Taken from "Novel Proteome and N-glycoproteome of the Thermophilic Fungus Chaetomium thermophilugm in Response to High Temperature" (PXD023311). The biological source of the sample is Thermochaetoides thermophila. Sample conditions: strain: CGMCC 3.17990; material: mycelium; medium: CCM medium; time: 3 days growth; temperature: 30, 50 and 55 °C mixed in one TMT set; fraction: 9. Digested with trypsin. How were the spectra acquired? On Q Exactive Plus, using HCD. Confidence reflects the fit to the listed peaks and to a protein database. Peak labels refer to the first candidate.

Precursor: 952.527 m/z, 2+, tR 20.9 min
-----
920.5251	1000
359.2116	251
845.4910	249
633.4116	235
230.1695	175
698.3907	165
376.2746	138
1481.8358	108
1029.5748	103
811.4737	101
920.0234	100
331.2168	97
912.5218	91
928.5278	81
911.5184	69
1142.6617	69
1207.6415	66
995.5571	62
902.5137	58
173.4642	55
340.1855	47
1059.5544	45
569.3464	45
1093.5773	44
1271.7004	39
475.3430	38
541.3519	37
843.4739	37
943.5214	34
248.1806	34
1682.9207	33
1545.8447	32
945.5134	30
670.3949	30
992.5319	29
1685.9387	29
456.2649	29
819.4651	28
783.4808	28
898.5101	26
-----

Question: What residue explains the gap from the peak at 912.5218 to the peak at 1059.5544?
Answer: The observed gap, 147.0326, agrees with the residue mass of methionine (M) with oxidation, 147.0354.

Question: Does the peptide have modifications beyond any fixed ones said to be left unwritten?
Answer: Yes, the peptide bears a TMT 6/10/11-plex tag on the N-terminus, oxidation on M7 and a TMT 6/10/11-plex tag on K13.

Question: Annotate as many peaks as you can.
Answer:
920.5251: precursor-CH4SO++
359.2116: b1
845.4910: y6
633.4116: y4
230.1695: cleaved tag
698.3907: b4
376.2746: y1
1481.8358: y12-CH4SO
1029.5748: y8-CH4SO
811.4737: b5
331.2168: a1
912.5218: b6
928.5278: y7-CH4SO
1142.6617: y9-CH4SO
1207.6415: b9-CH4SO
995.5571: b7-CH4SO
340.1855: internal-PIE
1059.5544: b7
569.3464: b3
1093.5773: y8
1271.7004: y10-CH4SO
475.3430: y2
541.3519: a3
943.5214: precursor-H2O++
1545.8447: y12
670.3949: a4
992.5319: y7
456.2649: b2
783.4808: a5

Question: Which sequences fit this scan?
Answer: (+229.16)-EPIEITM(+15.99)PDGTVK(+229.16), 0.99

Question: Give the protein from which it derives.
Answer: threonine--tRNA ligase (CTHT_0048800, G0SB41, Chaetomium thermophilum), residues 70 to 82.

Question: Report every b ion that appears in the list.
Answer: b1, b2, b3, b4, b5, b6 and b7.

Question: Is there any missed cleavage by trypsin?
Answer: No site was missed.

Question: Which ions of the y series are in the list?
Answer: y1, y2, y4, y6, y7, y8 and y12.